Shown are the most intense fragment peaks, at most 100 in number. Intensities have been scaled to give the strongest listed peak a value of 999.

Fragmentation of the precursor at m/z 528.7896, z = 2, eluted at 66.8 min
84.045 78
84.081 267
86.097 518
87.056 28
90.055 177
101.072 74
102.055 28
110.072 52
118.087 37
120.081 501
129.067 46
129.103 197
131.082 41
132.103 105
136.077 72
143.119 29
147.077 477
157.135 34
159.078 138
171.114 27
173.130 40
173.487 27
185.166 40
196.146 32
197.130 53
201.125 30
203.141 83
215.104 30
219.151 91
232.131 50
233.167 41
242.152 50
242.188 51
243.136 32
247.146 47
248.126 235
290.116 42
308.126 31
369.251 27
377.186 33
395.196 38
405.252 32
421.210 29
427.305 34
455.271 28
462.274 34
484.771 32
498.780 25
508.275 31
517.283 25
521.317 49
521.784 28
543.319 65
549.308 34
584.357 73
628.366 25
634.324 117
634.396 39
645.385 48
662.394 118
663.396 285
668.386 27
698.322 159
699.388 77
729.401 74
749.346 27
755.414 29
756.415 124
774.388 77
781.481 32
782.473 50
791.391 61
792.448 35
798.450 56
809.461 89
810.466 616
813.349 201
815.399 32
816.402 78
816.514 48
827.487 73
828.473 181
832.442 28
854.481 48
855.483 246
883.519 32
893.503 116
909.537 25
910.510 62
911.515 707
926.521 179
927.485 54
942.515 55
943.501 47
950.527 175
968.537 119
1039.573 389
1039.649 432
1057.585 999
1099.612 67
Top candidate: KLYGSIFTGA, very strong
Chemical formula: C50H77N11O14; Precursor mass error: -0.5 ppm; Share of listed intensity explained: 28%; Source protein: Teashirt homolog 3 (TSHZ3, Q63HK5); Organism: Homo sapiens; Neutral mass: 1055.565 Da; Residues the ladder does not order: K1-L2
Ions assigned:
86.097,imm(L/I)
120.081,imm(F)
147.077,y2
84.081,imm(K-NH3)
248.126,y3
90.055,y1
662.394,b6
634.324,y7-H2O
809.461,b7
136.077,imm(Y)
910.510,b8
242.188,b2
129.067,y2-H2O
290.116,int(YGS-H2O)
634.396,a6
395.196,y4
462.274,b4
549.308,b5
377.186,y4-H2O
405.252,b3
815.399,y8
308.126,int(YGS)
508.275,y5
421.210,int(LYGS)

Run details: Sample organism: Homo sapiens. Experimental condition: run type: fraction series; strain: SK-N-MC expressing HLA-A*02:01; material: cells; health: Ewing sarcoma; treatment: untreated; extract: HLA class I peptides (bb7.2 immunoprecipitation); fraction: 3. The peptides under study were measured in the absence of a protease digestion step. Spectrometer: Orbitrap Fusion.